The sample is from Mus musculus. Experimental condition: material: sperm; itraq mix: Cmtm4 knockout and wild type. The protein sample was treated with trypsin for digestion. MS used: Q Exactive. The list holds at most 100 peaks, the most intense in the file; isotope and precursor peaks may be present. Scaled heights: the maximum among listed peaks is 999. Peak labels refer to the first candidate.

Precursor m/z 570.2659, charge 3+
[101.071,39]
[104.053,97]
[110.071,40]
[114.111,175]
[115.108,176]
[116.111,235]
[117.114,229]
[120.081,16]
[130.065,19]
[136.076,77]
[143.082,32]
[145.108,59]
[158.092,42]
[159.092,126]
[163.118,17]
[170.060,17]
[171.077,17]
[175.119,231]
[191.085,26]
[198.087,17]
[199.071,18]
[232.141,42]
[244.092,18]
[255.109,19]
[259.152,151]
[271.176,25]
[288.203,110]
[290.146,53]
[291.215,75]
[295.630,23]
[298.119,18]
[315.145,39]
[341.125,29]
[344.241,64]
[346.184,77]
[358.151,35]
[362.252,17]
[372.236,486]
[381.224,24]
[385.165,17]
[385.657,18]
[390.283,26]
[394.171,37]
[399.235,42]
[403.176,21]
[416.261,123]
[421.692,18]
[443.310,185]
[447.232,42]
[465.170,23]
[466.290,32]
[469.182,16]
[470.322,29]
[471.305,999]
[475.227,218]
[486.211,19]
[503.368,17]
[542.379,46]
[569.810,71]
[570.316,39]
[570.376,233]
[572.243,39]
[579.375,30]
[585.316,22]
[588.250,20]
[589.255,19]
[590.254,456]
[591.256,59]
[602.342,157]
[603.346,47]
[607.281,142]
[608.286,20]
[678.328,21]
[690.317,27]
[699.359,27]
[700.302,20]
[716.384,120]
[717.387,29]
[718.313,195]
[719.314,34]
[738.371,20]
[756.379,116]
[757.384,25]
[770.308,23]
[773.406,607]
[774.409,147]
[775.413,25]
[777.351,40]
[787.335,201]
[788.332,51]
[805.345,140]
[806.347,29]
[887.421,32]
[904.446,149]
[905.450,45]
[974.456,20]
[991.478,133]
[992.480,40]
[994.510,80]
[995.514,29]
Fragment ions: 175.119 y1, 288.203 y2, 416.261 y3, 602.342 y4, 716.384 y5, 773.406 y6, 904.446 y7, 991.478 y8, 232.141 b1, 346.184 b2, 475.227 b3, 590.254 b4, 718.313 b5, 805.345 b6, 158.092 y1-NH3, 271.176 y2-NH3, 399.235 y3-NH3, 585.316 y4-NH3, 699.359 y5-NH3, 756.379 y6-NH3, 887.421 y7-NH3, 974.456 y8-NH3, 572.243 b4-H2O, 700.302 b5-H2O, 787.335 b6-H2O, 447.232 a3, 690.317 a5, 777.351 a6, 244.092 int NE, 315.145 int WQ, 358.151 int GNW, 486.211 int GNWQ, 101.071 imm. Q, 104.053 imm. M, 159.092 imm. W, 145.108 whole tag, 114.111 reporter, 115.108 reporter, 116.111 reporter, 117.114 reporter, 591.256 b4 M+1, 603.346 y4 M+1, 717.387 y5 M+1, 719.314 b5 M+1, 757.384 y6-NH3 M+1, 774.409 y6 M+1, 775.413 y6 M+2, 788.332 b6-H2O M+1, 806.347 b6 M+1, 905.450 y7 M+1, 992.480 y8 M+1
Sequences that fit: {"(+144.10)-SNEDQSMGNWQIR": "99%"}
Modified residues: an iTRAQ 4-plex tag on the N-terminus
Calculated monoisotopic mass: 1707.7757 Da
Share of listed intensity explained: 60%
Protein's organism: Mus musculus
Residues the ladder does not order: none